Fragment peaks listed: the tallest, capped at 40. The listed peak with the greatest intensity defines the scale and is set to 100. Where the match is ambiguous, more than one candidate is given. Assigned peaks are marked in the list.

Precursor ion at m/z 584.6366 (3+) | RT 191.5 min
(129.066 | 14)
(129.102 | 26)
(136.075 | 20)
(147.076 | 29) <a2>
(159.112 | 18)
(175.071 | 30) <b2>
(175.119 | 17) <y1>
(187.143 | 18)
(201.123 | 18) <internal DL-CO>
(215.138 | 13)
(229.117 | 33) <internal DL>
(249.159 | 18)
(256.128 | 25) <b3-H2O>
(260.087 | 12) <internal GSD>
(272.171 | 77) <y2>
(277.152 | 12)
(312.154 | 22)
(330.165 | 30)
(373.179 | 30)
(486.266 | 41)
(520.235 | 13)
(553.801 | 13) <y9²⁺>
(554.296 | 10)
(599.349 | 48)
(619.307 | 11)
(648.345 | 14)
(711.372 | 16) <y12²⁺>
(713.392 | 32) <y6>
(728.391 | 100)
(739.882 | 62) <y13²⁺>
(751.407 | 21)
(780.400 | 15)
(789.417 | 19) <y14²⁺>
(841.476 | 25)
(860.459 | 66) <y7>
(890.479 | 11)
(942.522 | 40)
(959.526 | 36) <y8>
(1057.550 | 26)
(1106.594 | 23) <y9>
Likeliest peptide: SSVGSDLFVFKPSEPR (prob. 99%)
PTMs: none
Elemental formula: C79H122N20O25
Precursor error: -0.6 ppm
Protein's organism: Homo sapiens

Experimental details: The biological material was derived from Homo sapiens. The sample: strain: K562; treatment: none (nuclear proteome); extract: nuclear extract, FASP digest; method: label-free, SAX fractionation; fraction: SAX pH 11. The fragmentation method was HCD.